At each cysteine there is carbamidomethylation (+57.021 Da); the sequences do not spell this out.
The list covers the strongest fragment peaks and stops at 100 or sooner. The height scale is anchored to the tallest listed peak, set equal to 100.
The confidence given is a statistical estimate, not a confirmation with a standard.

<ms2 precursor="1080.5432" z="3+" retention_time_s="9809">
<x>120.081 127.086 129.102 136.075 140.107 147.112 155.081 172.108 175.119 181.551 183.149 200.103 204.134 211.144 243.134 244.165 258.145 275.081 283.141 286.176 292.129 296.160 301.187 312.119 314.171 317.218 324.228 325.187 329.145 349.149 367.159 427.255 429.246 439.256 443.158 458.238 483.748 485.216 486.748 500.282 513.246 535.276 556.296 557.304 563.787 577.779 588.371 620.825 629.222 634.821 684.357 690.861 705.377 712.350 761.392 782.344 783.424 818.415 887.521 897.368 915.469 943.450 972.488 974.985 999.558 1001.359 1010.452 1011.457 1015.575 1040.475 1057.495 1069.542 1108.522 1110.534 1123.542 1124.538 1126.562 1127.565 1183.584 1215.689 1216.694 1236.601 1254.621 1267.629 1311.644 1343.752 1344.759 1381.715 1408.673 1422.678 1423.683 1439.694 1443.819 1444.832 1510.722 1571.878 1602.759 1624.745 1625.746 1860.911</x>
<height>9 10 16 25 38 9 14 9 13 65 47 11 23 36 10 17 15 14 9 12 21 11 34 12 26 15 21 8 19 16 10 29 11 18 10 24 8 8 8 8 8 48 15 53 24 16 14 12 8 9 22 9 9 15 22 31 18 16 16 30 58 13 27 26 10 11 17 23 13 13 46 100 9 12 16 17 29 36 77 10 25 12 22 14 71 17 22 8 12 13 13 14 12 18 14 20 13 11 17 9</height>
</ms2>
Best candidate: K(prop)ELEQVCNPIISGLYQGAGGPGPGGFGAQGPK
Conf.: likely
Competing matches: (prop)-KELEQVCNPIISGLYQGAGGPGPGGFGAQGPK (long shot)
From protein: Heat shock 70 kDa protein 1A (HSPA1A, P0DMV8)
Protein's organism: Homo sapiens
Fragment ions (best match): immonium F 120.081; internal-GP-CO 127.086; y1-H2O 129.102; immonium Y 136.075; y1 147.112; internal-GP 155.081; internal-AQ-CO 172.108; internal-PI-CO 183.149; internal-AQ 200.103; internal-PI 211.144; internal-EL 243.134; y2 244.165; internal-ISG 258.145; internal-CN 275.081; internal-QGP 283.141; a2 286.176; internal-YQ 292.129; b2-H2O 296.160; y3 301.187; b2 314.171; internal-PII 324.228; internal-NPI 325.187; internal-YQG 349.149; b3 427.255; y4 429.246; y10(2+) 458.238; internal-CNPI 485.216; y11(2+) 486.748; y5 500.282; internal-PGPGGF 513.246; y12(2+) 535.276; b4 556.296; y6 557.304; y13(2+) 563.787; b9(2+) 577.779; b5 684.357; b11(2+) 690.861; y8 761.392; b6 783.424; y9 818.415; y10 915.469; b7 943.450; y11 972.488; b8-NH3 1040.475; b8 1057.495; y12 1069.542; y13 1126.562; y13 13C 1127.565; y14 1183.584; y15 1254.621; b10 1267.629; y16 1311.644; y17-NH3 1422.678; y17-NH3 13C 1423.683; y17 1439.694; y18 1602.759

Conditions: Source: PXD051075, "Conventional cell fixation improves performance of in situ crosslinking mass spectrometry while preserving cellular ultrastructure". Species listed for the study: Escherichia coli and Homo sapiens. Recorded for this sample: strain: A549; material: cells; treatment: no fixation; dose: 1 mM labeling reagent; time: 30 min labeling; medium: Ham's F-12K with 10% FBS. The digestion used trypsin. These are HCD spectra acquired on Orbitrap Eclipse.